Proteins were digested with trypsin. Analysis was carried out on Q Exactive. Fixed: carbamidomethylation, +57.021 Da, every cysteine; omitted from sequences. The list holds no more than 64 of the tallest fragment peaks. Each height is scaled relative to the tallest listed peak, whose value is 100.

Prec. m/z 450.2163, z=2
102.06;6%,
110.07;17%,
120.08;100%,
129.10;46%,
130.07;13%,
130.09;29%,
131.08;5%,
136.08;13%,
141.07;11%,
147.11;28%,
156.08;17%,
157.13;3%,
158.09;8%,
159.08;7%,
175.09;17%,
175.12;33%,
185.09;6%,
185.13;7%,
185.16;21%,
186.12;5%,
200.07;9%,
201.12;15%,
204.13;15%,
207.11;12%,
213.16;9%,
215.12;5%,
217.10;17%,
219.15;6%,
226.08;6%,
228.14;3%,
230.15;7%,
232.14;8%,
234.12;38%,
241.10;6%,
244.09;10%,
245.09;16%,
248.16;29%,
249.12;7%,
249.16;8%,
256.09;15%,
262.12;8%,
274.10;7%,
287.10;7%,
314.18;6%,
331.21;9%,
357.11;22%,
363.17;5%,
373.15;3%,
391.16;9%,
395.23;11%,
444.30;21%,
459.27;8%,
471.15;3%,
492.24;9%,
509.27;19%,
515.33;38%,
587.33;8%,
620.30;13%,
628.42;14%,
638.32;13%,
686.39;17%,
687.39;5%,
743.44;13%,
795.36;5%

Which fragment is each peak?
- 120.08: imm F
- 129.10: y1-H2O
- 234.12: a2
- 248.16: y2
- 130.09: y1-NH3
- 147.11: y1
- 509.27: y4
- 245.09: b2-NH3
- 620.30: y5-H2O
- 638.32: y5
- 395.23: y3
- 391.16: b3
- 492.24: y4-NH3
- 262.12: b2
- 230.15: y2-H2O
- 102.06: imm E
- 363.17: a3
- 373.15: b3-H2O

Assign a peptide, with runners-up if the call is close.
1) NFENFTK (99%)

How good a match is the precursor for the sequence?
The calculated m/z is 450.2165, so the error is -0.5 ppm.

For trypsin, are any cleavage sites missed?
None present.